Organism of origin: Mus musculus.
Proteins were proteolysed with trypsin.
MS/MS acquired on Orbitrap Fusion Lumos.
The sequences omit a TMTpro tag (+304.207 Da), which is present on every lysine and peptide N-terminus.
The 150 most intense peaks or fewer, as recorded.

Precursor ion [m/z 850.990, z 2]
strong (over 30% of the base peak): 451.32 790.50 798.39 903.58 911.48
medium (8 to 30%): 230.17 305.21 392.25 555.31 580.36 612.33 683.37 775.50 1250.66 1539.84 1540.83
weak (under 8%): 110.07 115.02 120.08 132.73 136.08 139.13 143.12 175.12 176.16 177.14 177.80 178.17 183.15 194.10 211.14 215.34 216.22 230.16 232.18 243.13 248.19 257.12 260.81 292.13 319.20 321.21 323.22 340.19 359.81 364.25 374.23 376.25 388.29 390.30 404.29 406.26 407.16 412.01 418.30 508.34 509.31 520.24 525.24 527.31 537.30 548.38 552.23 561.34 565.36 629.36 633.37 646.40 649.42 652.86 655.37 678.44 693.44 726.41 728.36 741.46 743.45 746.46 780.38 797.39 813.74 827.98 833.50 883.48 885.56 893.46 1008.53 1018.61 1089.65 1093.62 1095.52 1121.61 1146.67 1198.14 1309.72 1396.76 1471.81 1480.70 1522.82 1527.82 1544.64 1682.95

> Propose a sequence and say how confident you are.
- SYGADLPLEK (almost certain)

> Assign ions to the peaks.
136.08 -> Y immonium; 183.15 -> int. LP-CO; 211.14 -> int. LP; 243.13 -> int. LE; 292.13 -> int. YGA; 305.21 -> cleaved tag; 340.19 -> int. PLE; 364.25 -> a1; 392.25 -> b1; 407.16 -> int. YGAD; 451.32 -> y1; 527.31 -> a2; 537.30 -> b2-H2O; 555.31 -> b2; 580.36 -> y2; 612.33 -> b3; 655.37 -> y9^2; 683.37 -> b4; 693.44 -> y3; 780.38 -> b5-H2O; 790.50 -> y4; 798.39 -> b5; 883.48 -> a6; 893.46 -> b6-H2O; 903.58 -> y5; 911.48 -> b6; 1008.53 -> b7; 1018.61 -> y6; 1089.65 -> y7; 1093.62 -> a8; 1121.61 -> b8; 1146.67 -> y8; 1250.66 -> b9; 1309.72 -> y9

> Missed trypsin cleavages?
No missed sites.

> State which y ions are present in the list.
y1, y2, y3, y4, y5, y6, y7, y8 and y9.

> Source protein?
Peroxisomal acyl-coenzyme A oxidase 3 (Acox3, Q9EPL9), residues 64 to 73.

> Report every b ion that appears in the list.
b1, b2, b3, b4, b5, b6, b7, b8 and b9.